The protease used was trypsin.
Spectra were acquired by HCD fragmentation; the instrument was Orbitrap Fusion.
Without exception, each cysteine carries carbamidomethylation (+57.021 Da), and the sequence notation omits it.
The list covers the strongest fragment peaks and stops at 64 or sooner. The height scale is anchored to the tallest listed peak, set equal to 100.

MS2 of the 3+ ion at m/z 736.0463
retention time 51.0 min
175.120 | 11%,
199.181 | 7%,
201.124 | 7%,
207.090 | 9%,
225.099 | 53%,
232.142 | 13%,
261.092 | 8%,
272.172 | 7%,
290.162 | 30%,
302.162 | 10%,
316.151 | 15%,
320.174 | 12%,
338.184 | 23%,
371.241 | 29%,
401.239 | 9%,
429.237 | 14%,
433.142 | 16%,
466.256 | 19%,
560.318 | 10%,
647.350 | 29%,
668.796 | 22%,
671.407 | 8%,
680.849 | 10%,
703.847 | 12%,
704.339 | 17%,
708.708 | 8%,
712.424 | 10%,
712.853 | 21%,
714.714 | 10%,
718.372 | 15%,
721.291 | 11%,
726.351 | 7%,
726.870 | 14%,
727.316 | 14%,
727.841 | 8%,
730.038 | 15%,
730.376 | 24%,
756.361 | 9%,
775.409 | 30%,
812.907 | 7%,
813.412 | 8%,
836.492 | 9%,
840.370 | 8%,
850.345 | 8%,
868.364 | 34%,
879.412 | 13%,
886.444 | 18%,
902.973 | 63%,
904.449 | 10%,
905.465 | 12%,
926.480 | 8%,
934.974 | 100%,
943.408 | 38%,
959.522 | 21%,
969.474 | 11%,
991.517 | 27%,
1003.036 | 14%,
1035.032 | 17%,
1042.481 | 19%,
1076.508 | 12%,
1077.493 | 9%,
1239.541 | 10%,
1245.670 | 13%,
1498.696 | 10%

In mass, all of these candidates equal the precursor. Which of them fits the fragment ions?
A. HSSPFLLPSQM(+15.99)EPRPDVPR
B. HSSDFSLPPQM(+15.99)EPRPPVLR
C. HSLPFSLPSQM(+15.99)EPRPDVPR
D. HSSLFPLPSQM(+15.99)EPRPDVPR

Answer: C, HSLPFSLPSQM(+15.99)EPRPDVPR. Number of matched b and y ions: 7 for A, 4 for B, 11 for C and 7 for D.

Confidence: near certain
Fragment annotation:
y1 175.120
b2-H2O 207.090
b2 225.099
y2 272.172
b3-H2O 320.174
b3 338.184
y3 371.241
y12-H2O^2+ 703.847
y12-NH3^2+ 704.339
y12^2+ 712.853
precursor-CH4SO^3+ 714.714
precursor-H2O^3+ 730.038
precursor-NH3^3+ 730.376
y14^2+ 812.907
y14^2+ iso1 813.412
y15^2+ 886.444
y16-CH4SO^2+ 902.973
y16^2+ 934.974
y17-CH4SO^2+ 959.522
y17^2+ 991.517
y18-CH4SO^2+ 1003.036
y18^2+ 1035.032